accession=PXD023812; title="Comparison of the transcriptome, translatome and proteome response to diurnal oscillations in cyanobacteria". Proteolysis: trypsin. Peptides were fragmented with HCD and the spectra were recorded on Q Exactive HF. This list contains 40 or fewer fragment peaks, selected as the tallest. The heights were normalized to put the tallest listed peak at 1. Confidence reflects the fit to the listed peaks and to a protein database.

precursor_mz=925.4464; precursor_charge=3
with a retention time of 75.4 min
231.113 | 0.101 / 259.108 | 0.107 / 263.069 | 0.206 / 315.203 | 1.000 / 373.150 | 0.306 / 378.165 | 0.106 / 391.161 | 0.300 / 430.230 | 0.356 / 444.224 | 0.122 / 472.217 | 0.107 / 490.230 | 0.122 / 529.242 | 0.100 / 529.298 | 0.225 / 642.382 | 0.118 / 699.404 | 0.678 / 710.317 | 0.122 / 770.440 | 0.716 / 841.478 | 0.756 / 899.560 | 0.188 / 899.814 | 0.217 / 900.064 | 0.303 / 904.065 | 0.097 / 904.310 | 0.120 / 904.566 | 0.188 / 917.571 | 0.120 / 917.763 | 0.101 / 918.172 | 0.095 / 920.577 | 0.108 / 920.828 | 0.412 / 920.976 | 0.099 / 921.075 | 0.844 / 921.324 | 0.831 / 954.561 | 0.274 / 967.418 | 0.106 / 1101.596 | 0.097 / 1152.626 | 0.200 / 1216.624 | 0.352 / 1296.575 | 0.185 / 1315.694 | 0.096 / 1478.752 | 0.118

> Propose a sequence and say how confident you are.
1. EFNVGYN(deam)AASLEYVDM(ox)LAAGIVDPAK, probability 0.95

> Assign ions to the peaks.
ion	m/z
y3	315.203
y4	430.230
y5	529.298
y6	642.382
y7	699.404
y8	770.440
y9	841.478
y10	954.561
y11	1101.596
y12	1216.624
y13	1315.694
y14	1478.752
b3	391.161
b4	490.230
b6	710.317
b9	967.418
b12	1296.575
y12-CH4SO	1152.626
b2-H2O	259.108
b3-H2O	373.150
b4-H2O	472.217
b5-H2O	529.242
int(DM(ox))	263.069
int(YVD)	378.165

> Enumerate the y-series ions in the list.
y3, y4, y5, y6, y7, y8, y9, y10, y11, y12, y13 and y14.

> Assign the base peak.
m/z 315.203 corresponds to y3, i.e. the last 3 residues (PAK), charge 1+.

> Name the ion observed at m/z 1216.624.
m/z 1216.624 is y12: the last 12 residues (DMLAAGIVDPAK), charge 1+.

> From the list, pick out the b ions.
b3, b4, b6, b9 and b12.